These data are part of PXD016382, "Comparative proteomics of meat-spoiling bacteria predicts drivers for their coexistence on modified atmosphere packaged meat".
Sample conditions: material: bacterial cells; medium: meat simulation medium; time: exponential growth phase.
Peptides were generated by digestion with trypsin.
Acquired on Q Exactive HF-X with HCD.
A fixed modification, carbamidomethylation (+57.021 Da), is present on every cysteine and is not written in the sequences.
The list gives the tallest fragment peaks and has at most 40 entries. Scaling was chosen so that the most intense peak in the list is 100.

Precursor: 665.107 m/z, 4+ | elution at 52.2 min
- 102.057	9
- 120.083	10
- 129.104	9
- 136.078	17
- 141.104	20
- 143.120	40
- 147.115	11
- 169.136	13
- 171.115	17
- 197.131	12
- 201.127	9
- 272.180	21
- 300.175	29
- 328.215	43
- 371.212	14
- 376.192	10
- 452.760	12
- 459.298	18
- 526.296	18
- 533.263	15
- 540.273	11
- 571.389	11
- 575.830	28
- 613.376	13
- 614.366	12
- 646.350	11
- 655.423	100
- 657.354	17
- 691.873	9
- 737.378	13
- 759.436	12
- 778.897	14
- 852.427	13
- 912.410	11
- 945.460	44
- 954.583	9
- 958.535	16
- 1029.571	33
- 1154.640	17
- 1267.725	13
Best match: LREITPGHFVYCTEADIPVLQAK
Confidence in the match: very high
Chemical formula: C120H189N31O35S
Theoretical neutral mass: 2656.3683 Da
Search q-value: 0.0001
Source protein: ABC transporter ATP-binding protein (CKN69_08160, A0A5F0N166)
Protein's organism: Carnobacterium divergens
Measured neutral mass: 2656.399 Da
Residues the ladder does not order: L1-T5, P6-H8, Y11-C12, T13-E14, A15-D16, P18-V19, L20-A22
Peak identities:
mz,ion
102.057,imm(E)
120.083,imm(F)
129.104,y1-H2O
136.078,imm(Y)
147.115,y1
169.136,internal-PV-CO
197.131,internal-PV
201.127,y2-NH3
328.215,y6^2
452.760,b8^2
459.298,y4
526.296,b9^2
575.830,b10^2
613.376,b5
655.423,y6
737.378,b12^2
778.897,b13-H2O^2
852.427,b14^2
945.460,b16^2
954.583,y9